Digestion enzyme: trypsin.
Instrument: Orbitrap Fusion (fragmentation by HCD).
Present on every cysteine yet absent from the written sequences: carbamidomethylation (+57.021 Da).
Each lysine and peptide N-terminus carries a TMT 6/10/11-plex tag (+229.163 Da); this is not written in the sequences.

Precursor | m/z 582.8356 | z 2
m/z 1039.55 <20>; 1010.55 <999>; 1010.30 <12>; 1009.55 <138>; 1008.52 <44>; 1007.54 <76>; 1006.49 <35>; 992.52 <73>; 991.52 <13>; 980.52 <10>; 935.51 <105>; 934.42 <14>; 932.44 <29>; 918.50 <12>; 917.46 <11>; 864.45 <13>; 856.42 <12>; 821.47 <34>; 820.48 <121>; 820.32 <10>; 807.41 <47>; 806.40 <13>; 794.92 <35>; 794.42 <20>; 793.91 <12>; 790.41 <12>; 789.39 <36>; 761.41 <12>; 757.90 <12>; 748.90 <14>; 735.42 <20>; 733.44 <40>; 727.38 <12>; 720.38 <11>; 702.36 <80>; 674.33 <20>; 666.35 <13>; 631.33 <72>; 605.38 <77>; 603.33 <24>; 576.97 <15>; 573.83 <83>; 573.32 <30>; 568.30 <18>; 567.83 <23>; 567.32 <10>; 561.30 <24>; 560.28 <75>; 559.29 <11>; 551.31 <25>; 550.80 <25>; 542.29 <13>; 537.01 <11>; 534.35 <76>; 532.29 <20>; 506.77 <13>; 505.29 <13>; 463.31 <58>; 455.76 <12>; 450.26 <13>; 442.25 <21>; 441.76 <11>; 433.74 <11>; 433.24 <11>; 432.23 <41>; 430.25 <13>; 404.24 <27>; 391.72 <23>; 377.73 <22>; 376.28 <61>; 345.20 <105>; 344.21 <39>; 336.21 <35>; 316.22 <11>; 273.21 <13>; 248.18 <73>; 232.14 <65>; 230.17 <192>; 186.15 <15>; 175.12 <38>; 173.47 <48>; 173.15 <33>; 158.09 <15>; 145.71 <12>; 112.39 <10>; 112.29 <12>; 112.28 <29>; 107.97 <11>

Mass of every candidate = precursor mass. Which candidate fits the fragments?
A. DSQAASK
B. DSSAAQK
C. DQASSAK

A
Count the b and y ions that match: 12 for A, 6 for B and 6 for C.

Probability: 0.99
What each peak is:
mz,ion
230.17,cleaved tag
820.48,y6
345.20,b1
573.83,parent-H2O 2+
702.36,b5
605.38,y4
534.35,y3
560.28,b3
631.33,b4
376.28,y1
463.31,y2
432.23,b2
733.44,y5
789.39,b6
404.24,a2
603.33,a4
532.29,a3
542.29,b3-H2O